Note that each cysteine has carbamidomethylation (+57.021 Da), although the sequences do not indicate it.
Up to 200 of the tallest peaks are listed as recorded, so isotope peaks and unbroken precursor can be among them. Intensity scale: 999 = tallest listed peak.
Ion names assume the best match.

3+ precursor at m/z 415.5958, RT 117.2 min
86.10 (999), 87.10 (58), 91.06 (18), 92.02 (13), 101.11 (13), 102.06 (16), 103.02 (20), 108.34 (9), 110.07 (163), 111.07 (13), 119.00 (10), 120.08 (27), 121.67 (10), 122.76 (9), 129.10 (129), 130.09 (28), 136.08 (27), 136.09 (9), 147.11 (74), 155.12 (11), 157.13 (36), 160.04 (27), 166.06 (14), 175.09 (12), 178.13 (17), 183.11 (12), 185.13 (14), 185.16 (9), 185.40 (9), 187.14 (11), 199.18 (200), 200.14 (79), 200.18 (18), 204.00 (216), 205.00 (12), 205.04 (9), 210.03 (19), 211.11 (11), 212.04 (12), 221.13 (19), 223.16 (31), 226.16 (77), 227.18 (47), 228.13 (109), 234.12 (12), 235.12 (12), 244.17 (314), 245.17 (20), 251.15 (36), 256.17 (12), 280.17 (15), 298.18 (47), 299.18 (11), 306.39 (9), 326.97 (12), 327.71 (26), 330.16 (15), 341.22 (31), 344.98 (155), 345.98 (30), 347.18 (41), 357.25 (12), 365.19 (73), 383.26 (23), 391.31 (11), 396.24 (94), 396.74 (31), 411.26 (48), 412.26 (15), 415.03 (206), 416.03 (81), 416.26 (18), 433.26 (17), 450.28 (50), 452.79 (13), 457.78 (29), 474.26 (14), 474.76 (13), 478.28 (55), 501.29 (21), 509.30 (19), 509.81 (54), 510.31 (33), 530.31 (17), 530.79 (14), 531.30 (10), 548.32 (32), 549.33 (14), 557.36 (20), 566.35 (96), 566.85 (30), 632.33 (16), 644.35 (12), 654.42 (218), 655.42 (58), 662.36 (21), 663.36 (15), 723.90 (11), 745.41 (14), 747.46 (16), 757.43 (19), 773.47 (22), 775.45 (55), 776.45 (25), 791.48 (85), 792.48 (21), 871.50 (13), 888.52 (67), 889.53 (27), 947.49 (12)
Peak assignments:
ion	m/z
Imm-L/I	86.10
Imm-L/I 13C	87.10
Imm-K	101.11
Imm-H	110.07
Imm-H 13C	111.07
y1-H2O	129.10
y1-NH3	130.09
y1	147.11
a2	199.18
internal LN-CO	200.14
a2 13C	200.18
internal IH-CO	223.16
y2-H2O	226.16
b2	227.18
internal LN	228.13
internal HP	235.12
y2	244.17
y2 13C	245.17
internal IH	251.15
internal PSL-H2O	280.17
internal PSL	298.18
y6²⁺	327.71
b3	341.22
y3	357.25
internal NIH	365.19
y7²⁺	396.24
y7²⁺ 13C	396.74
internal PSLL	411.26
internal PSLL 13C	412.26
y8²⁺	452.79
internal LNIH	478.28
y9-NH3²⁺	501.29
y9²⁺	509.81
y9²⁺ 13C	510.31
y5	557.36
y10²⁺	566.35
y10²⁺ 13C	566.85
y6	654.42
y6 13C	655.42
a7	747.46
b7-H2O	757.43
y7-H2O	773.47
b7	775.45
b7 13C	776.45
y7	791.48
y7 13C	792.48
b8-NH3	871.50
b8	888.52
b8 13C	889.53
Candidates, best first:
- ILNIHPSLLPK, high, 99%
Modifications: none
Formula: C59H101N15O14
Calculated mass: 1243.7652 Da
Mass error: +0.3 ppm
Intensity explained: 70%
Cleavages seen: 10 of 10
Protein's organism: Staphylococcus aureus
Order not fixed by the main ion series: none

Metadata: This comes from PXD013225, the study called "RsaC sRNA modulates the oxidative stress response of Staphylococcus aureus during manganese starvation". Origin (species): Staphylococcus aureus. Experimental condition: material: cytoplasmic proteins; method: label-free nanoLC-MS/MS. The enzyme used for digestion was trypsin.